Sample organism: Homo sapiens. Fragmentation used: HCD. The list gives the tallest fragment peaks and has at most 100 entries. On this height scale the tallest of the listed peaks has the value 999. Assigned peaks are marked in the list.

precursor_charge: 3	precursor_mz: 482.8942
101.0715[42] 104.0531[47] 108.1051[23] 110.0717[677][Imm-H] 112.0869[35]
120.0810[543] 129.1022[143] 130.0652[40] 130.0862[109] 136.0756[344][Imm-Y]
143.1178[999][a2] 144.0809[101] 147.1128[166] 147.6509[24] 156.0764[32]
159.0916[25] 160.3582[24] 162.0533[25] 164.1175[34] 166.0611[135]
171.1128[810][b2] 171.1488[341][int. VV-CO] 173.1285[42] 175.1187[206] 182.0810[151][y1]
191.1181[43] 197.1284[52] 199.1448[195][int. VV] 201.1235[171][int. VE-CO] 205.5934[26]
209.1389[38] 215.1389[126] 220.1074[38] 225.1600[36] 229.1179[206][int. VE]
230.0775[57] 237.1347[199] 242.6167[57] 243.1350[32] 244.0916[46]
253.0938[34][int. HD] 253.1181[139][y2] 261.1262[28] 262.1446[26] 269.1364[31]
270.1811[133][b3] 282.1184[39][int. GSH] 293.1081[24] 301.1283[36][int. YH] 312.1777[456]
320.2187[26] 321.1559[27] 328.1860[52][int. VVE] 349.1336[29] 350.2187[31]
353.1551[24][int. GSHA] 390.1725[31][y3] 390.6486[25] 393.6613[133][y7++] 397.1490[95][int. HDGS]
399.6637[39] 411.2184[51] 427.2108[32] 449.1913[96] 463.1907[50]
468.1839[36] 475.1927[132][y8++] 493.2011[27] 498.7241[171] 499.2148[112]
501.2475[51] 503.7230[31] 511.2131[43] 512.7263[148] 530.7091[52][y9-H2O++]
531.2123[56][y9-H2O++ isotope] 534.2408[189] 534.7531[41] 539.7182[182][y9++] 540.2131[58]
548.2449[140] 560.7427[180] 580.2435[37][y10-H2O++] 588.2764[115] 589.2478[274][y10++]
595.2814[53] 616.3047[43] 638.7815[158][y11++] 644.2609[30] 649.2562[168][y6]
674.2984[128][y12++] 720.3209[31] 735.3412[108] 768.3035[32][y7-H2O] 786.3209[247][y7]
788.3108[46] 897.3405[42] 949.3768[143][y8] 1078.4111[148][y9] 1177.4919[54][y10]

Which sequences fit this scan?
VAVVEYHDGSHAY
Conf.: 99%

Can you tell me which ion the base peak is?
The ion observed at m/z 143.1178 is a2. It represents the first 2 residues (VA), charge 1+, minus CO.